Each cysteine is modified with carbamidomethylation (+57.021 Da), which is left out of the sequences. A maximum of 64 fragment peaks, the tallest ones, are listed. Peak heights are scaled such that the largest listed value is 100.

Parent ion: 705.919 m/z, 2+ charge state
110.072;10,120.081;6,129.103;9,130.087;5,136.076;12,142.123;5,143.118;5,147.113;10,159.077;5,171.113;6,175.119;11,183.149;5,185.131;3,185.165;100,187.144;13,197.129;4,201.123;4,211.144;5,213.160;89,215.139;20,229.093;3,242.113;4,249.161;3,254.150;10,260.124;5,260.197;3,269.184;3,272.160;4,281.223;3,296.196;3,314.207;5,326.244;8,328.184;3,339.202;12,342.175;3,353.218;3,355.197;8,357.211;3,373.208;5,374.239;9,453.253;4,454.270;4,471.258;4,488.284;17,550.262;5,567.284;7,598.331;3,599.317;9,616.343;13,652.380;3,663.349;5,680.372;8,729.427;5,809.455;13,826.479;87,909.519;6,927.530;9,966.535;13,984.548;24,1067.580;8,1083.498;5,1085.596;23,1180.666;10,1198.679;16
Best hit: IVLTGTPLQNNLK
Match confidence: 99%
Monoisotopic mass: 1409.8242 Da | Share of listed intensity explained: 83% | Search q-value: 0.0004 | Observed mass: 1409.823 Da | Order not fixed by the main ion series: I1-V2
Peak annotations: 129.103 y(1)-H2O+, 130.087 y(1)-NH3+, 147.113 y(1)+, 159.077 int(TG), 183.149 int(PL-CO), 185.165 a(2)+, 187.144 int(LT-CO), 197.129 int(LT-H2O), 211.144 int(PL), 213.160 b(2)+, 215.139 int(LT), 229.093 int(NN), 242.113 int(TGT-H2O), 254.150 int(LTG-H2O), 260.124 int(TGT), 260.197 y(2)+, 272.160 int(LTG), 296.196 int(VLT-H2O), 314.207 int(VLT), 326.244 b(3)+, 339.202 int(PLQ), 342.175 int(NNL), 357.211 y(3)-NH3+, 373.208 int(LTGT), 374.239 y(3)+, 471.258 y(4)-NH3+, 488.284 y(4)+, 599.317 y(5)-NH3+, 616.343 y(5)+, 680.372 int(PLQNNL), 729.427 y(6)+, 809.455 y(7)-NH3+, 826.479 y(7)+, 909.519 y(8)-H2O+, 927.530 y(8)+, 966.535 y(9)-H2O+, 984.548 y(9)+, 1067.580 y(10)-H2O+, 1085.596 y(10)+, 1180.666 y(11)-H2O+, 1198.679 y(11)+

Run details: The study covers Spodoptera frugiperda and Trichoplusia ni. Recorded for this sample: strain: Sf21; material: cells; extract: tryptic peptides, high pH reversed-phase prefractionated; method: MaxQuant Andromeda peak list, HCD FTMS. Proteins were subjected to digestion with trypsin. Where isotope peaks gave a fragment's charge, it was converted to its singly charged m/z.